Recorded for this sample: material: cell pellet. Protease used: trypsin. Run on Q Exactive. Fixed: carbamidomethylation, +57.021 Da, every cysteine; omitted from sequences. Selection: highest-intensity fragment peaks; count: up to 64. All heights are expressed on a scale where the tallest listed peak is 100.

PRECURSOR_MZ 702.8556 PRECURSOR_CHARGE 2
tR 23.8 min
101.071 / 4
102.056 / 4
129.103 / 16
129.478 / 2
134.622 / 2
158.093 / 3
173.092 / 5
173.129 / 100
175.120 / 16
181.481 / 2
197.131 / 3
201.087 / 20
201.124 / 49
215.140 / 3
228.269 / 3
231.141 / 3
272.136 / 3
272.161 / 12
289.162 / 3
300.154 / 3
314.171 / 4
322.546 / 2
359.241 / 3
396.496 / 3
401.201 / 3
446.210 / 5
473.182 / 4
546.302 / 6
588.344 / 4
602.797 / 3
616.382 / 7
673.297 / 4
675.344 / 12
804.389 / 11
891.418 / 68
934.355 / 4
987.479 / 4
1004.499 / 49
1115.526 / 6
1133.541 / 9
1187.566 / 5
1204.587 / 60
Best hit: TVAELSEEEKNR - 0.99
Monoisotopic mass: 1403.6892 Da; Error: +5.3 ppm; Share of listed intensity explained: 87%; Bond coverage: 9 of 11; Protein match: dITP/XTP pyrophosphatase (rdgB, A0A0B7GS41); Protein positions: 165-176; Measured neutral mass: 1403.697 Da; Residues the ladder does not order: T1-V2, E9-K10
Ion assignments:
101.071 / 4 = none
102.056 / 4 = imm E
129.103 / 16 = none
129.478 / 2 = none
134.622 / 2 = none
158.093 / 3 = y1-NH3
173.092 / 5 = int(AE-CO)
173.129 / 100 = a2
175.120 / 16 = y1
181.481 / 2 = none
197.131 / 3 = none
201.087 / 20 = int(AE)
201.124 / 49 = b2
215.140 / 3 = none
228.269 / 3 = none
231.141 / 3 = none
272.136 / 3 = y2-NH3
272.161 / 12 = b3
289.162 / 3 = y2
300.154 / 3 = int(VAE)
314.171 / 4 = int(AEL)
322.546 / 2 = none
359.241 / 3 = none
396.496 / 3 = none
401.201 / 3 = b4
446.210 / 5 = y7++
473.182 / 4 = none
546.302 / 6 = y4
588.344 / 4 = none
602.797 / 3 = y10++
616.382 / 7 = none
673.297 / 4 = none
675.344 / 12 = y5
804.389 / 11 = y6
891.418 / 68 = y7
934.355 / 4 = none
987.479 / 4 = y8-NH3
1004.499 / 49 = y8
1115.526 / 6 = y9-H2O
1133.541 / 9 = y9
1187.566 / 5 = y10-NH3
1204.587 / 60 = y10